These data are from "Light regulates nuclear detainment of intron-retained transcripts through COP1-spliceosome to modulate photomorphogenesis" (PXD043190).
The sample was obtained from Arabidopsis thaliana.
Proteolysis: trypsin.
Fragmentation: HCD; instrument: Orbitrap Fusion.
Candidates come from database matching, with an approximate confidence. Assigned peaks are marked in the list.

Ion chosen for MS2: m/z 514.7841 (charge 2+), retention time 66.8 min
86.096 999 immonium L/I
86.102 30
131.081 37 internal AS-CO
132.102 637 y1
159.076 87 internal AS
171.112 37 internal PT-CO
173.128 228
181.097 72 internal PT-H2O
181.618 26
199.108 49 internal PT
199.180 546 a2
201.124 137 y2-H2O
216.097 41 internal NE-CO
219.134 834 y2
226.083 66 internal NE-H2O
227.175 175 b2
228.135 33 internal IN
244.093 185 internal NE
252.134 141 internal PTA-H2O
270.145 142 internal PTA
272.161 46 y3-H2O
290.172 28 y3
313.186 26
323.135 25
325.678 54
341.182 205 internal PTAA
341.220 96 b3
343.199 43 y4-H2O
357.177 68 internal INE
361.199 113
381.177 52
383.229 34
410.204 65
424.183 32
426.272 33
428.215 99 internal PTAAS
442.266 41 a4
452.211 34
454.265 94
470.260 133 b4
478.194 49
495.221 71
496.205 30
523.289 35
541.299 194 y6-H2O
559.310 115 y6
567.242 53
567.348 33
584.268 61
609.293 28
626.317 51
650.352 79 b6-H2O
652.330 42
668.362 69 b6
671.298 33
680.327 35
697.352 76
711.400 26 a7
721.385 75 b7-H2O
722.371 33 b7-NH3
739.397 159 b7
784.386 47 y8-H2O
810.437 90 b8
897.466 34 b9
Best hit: IINEPTAASL (99%)
Formula: C45H77N11O16
Theoretical neutral mass: 1027.5550 Da
Intensity explained: 80%
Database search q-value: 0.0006